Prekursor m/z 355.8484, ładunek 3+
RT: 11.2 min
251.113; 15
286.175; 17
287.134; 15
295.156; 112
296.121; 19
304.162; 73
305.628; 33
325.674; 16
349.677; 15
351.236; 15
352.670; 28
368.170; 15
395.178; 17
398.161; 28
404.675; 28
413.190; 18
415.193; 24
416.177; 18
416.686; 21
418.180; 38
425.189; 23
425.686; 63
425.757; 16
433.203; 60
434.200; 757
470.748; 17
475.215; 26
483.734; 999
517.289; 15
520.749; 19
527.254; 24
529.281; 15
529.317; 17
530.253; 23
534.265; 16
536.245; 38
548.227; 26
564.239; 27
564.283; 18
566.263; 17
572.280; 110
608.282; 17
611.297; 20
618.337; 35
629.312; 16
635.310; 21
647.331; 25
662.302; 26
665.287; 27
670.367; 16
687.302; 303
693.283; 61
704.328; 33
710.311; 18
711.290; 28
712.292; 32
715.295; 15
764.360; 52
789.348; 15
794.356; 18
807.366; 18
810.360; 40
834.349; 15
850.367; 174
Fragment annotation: 304.162 [y2]; 433.203 [y3]; 295.156 [y4++]; 704.328 [y5]; 352.670 [y5++]; 434.200 [y6++]; 483.734 [y7++]; 287.134 [y2-NH3]; 415.193 [y3-H2O]; 416.177 [y3-NH3]; 572.280 [y4-NH3]; 687.302 [y5-NH3]; 850.367 [y6-NH3]; 425.686 [y6-NH3++]; 534.265 [int(VYDR)]; 564.239 [int(YDRE)]
Peptide candidates:
  VVYDREER | 0.99
Mods: none
Chemical formula: C45H72N14O16
Calculated monoisotopic mass: 1064.5251 Da
Intensity explained: 72%

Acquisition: Species: Flavobacterium sp. F52. Experimental condition: material: whole cells; medium: minimal A medium with glucose. Protein cleavage by trypsin. Measurements were performed with Orbitrap Fusion as the instrument.